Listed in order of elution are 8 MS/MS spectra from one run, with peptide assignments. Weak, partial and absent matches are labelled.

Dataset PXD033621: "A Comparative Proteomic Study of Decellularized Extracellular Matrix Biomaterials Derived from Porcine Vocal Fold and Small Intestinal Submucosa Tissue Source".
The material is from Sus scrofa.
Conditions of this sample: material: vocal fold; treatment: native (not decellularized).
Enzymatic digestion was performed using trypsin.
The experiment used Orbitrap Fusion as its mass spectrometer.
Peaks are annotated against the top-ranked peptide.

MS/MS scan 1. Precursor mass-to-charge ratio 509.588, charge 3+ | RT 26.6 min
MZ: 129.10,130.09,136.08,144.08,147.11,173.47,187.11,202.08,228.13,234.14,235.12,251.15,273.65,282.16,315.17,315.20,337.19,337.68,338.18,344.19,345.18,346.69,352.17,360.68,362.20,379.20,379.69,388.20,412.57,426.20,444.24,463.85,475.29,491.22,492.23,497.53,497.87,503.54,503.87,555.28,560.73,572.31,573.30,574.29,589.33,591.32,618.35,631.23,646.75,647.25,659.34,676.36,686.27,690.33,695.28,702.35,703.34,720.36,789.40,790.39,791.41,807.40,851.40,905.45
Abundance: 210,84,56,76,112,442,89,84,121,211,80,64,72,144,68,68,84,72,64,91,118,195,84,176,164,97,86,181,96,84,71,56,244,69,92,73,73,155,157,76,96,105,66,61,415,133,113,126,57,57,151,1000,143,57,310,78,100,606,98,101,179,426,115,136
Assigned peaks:
y_1 +K 147.11
y_2 +S 234.14
y_3 +Q 362.20
y_4 +L 475.29
y_5 +N 589.33
y_6 +S 676.36
y_7 +M 807.40
b_2 +K[Carboxymethyl]K 315.20
b_3 +E 444.24
b_4 +F 591.32
b_5 +E 720.36
b_5^2 360.68
b_6 +M 851.40
b_6^2 426.20
y_1-H2O 129.10
y_1-NH3 130.09
y_3-H2O 344.19
y_3-NH3 345.18
y_5-NH3 572.31
y_6-NH3 659.34
y_7-H2O 789.40
b_4-H2O 573.30
b_4-NH3 574.29
b_5-H2O 702.35
b_5-NH3 703.34
b_5-NH3^2 352.17
int SN 202.08
int NL 228.13
int SNL 315.17
Sequences that fit:
1. K[Carboxymethyl]KEFEMSNLQSK, 55%
2. KK[Carboxymethyl]EFEMSNLQSK, 15%
Observed mass: 1525.742 Da

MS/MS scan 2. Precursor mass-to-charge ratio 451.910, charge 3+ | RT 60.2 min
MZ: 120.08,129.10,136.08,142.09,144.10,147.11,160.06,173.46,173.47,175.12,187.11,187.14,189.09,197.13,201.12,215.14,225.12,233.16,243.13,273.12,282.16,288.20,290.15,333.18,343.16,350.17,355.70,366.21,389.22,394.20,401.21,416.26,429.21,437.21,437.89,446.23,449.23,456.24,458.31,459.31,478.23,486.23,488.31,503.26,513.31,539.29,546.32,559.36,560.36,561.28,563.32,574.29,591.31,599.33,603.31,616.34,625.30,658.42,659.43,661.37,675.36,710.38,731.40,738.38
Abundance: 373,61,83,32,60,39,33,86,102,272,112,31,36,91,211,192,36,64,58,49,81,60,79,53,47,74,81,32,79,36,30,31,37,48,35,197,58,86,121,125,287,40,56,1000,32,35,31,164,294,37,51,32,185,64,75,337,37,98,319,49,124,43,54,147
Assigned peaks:
y_1 +R 175.12
y_2 +D 290.15
y_3 +V 389.22
y_4 +G 446.23
y_5 +G 503.26
y_6 +L 616.34
b_2 +YK[Carboxymethyl] 350.17
b_3 +Q 478.23
b_4 +I 591.31
b_5 +F 738.38
y_2-NH3 273.12
y_4-NH3 429.21
y_5-NH3 486.23
b_4-NH3 574.29
a_4 563.32
a_5 710.38
F immonium 120.08
Y immonium 136.08
Sequences that fit:
1. YK[Carboxymethyl]QIFLGGVDR, 75%
Observed mass: 1352.708 Da

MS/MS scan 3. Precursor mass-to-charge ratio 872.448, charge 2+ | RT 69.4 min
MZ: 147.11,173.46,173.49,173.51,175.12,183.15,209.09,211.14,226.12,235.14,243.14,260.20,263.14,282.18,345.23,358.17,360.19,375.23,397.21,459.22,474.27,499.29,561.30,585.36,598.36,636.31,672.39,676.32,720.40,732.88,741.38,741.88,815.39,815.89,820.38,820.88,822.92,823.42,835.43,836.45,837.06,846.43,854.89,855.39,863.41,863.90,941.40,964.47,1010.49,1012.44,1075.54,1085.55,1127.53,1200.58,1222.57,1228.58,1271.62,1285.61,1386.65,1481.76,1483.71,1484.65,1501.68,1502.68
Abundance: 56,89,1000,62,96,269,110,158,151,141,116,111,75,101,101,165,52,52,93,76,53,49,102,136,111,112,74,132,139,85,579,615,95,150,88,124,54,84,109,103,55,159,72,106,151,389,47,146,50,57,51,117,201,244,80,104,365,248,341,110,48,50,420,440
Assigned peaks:
y_1 +K 147.11
y_2 +I 260.20
y_3 +D 375.23
y_5 +PI 585.36
y_6 +S 672.39
y_10 1085.55
y_11 +N[Deamidated] 1200.58
y_12 +A 1271.62
y_12^2 636.31
y_14 +PI 1481.76
y_14^2 741.38
y_15^2 +Y 822.92
b_2 +VY 263.14
b_3 +P 360.19
y_14-NH3^2 732.88
a_2 235.14
int PIA 282.18
int PIAN[Deamidated] 397.21
y_14^2 M+1 741.88
y_15^2 M+1 823.42
Sequences that fit:
1. VYPIAN[Deamidated]GNNQSPIDIK, 98%
Theoretical neutral mass: 1742.8839 Da
From protein: Carbonic anhydrase (CA1, A0A8D0JYP3)
Observed mass: 1742.881 Da

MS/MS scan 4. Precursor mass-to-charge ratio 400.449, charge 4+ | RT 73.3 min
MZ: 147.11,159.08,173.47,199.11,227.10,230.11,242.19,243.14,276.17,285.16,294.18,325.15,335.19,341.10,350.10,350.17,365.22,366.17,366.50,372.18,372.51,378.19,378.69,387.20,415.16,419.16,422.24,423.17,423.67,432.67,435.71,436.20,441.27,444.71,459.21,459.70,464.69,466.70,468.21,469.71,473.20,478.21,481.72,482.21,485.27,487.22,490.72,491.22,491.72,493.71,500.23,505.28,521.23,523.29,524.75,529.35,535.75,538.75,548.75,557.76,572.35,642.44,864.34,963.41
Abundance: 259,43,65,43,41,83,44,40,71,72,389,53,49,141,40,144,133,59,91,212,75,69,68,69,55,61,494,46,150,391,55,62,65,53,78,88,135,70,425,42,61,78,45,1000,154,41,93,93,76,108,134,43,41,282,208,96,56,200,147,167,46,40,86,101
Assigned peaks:
y_1 +K 147.11
y_2 +F 294.18
y_3 +A 365.22
y_4 +G 422.24
y_5 +T 523.29
y_8^2 +D[Cation:Ca]VI 444.71
y_10^2 +PE 557.76
b_2 +LK 242.19
b_5 +GAD 485.27
b_5^2 243.14
b_8 +PED[Cation:Ca] 864.34
b_8^2 432.67
b_9 +V 963.41
b_9^2 482.21
b_10^2 +I 538.75
y_2-H2O 276.17
y_5-H2O 505.28
y_8-H2O^2 435.71
y_8-NH3^2 436.20
y_9-H2O^2 500.23
y_10-H2O^2 548.75
b_8-H2O^2 423.67
b_9-H2O^2 473.20
int TG 159.08
int PE-CO 199.11
int PE 227.10
int TGA 230.11
Sequences that fit:
1. LKGADPEDVITGAFK + a calcium ion in place of two protons (+37.947 Da) (site open), 90%
Observed mass: 1597.767 Da

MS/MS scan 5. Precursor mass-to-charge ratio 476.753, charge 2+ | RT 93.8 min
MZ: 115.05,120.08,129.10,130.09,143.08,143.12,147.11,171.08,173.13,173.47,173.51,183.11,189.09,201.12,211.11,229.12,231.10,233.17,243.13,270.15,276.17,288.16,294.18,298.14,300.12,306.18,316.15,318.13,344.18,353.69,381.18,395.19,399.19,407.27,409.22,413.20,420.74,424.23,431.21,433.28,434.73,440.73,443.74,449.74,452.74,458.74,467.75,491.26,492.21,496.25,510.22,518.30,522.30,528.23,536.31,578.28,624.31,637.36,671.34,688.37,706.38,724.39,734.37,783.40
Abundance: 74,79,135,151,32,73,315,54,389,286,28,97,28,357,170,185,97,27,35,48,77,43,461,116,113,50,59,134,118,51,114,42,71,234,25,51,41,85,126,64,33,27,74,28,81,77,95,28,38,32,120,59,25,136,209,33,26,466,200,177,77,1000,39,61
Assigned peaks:
y_1 +K 147.11
y_2 +F 294.18
y_3 +L 407.27
y_4 +E 536.31
y_5 +T 637.36
y_6 +S 724.39
b_2 +[Formyl]-SL 229.12
b_3 +S 316.15
y_1-H2O 129.10
y_1-NH3 130.09
y_2-H2O 276.17
y_4-H2O 518.30
y_6-H2O 706.38
y_6-H2O^2 353.69
b_2-H2O 211.11
b_3-H2O 298.14
b_4-H2O 399.19
b_5-H2O 528.23
a_2 201.12
a_3 288.16
prec-H2O^2 467.75
int ST-H2O 171.08
int ST 189.09
int TE 231.10
int EL 243.13
int STE-H2O 300.12
int STE 318.13
int TEL 344.18
int LSTE 431.21
F immonium 120.08
Sequences that fit:
1. [Formyl]-SLSTELFK, 45%
2. [Formyl]-SLSTEIFK, 45%
Observed mass: 951.491 Da

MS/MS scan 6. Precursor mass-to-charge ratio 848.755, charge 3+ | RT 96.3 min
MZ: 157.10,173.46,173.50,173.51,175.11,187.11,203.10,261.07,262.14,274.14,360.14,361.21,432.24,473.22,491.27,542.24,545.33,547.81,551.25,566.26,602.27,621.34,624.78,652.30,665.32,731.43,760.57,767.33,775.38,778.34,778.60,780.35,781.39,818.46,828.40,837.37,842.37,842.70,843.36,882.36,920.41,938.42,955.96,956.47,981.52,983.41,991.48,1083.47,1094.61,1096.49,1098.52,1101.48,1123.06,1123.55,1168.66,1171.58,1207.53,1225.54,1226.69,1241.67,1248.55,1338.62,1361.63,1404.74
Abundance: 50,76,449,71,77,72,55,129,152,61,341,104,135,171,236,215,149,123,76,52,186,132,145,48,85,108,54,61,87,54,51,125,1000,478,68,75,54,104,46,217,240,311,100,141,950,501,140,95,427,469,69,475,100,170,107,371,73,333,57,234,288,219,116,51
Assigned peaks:
y_2 +DK 262.14
y_3 +V 361.21
y_4 +A 432.24
y_5 +L 545.33
y_6 +K[Carboxymethyl] 731.43
y_7 +S 818.46
y_8 +Y 981.52
y_8^2 491.27
y_9 +L 1094.61
y_9^2 547.81
y_10 +F 1241.67
y_10^2 621.34
y_11 +Y 1404.74
y_19^2 1123.06
y_20^2 +P 1171.58
y_20^3 781.39
b_2 +TT 203.10
a_2 175.11
int PPQQD 566.26
int PPQQDV 665.32
y_19^2 M+1 1123.55
Sequences that fit:
1. TTPPQQDVDGTYFLYSK[Carboxymethyl]LAVDK, 75%
Observed mass: 2543.243 Da

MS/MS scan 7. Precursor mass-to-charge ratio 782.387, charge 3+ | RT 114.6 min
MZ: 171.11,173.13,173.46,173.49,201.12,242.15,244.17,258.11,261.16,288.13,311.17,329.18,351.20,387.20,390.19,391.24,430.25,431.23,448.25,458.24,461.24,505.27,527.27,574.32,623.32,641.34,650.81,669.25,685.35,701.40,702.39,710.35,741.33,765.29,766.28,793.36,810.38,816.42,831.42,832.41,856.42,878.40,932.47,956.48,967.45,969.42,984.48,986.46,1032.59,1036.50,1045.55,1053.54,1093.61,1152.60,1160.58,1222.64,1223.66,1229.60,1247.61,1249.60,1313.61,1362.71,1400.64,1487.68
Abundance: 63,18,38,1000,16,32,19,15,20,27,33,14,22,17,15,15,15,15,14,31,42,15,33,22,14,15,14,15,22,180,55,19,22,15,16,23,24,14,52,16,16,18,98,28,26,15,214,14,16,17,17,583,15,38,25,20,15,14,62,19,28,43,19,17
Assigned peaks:
y_3 +GGK 261.16
y_4 +E 390.19
y_5 +A 461.24
y_6 +I 574.32
y_8 +EQ 831.42
y_9 +T 932.47
y_10 +L 1045.55
y_11 +D 1160.58
y_12 +S 1247.61
b_7 856.42
b_11^2 650.81
y_7-NH3 685.35
y_12-H2O 1229.60
b_6-H2O 710.35
b_8-H2O 967.45
Sequences that fit:
1. EN[Deamidated]KNLQQEISDLTEQIAEGGK, 40%
2. ENKN[Deamidated]LQQEISDLTEQIAEGGK, 40%
3. ENKNLQ[Deamidated]QEISDLTEQIAEGGK, 5%
Observed mass: 2344.139 Da

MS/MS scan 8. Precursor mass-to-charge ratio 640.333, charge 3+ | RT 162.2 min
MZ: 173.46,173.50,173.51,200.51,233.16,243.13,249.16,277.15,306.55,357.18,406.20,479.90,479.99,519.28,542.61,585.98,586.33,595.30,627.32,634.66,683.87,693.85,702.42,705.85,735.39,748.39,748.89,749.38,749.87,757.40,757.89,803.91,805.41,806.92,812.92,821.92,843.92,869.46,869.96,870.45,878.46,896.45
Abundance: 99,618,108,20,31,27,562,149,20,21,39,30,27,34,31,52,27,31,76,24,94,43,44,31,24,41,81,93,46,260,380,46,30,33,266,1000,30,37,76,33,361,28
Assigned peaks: none made
Sequences that fit: not identified
Observed mass: 1917.977 Da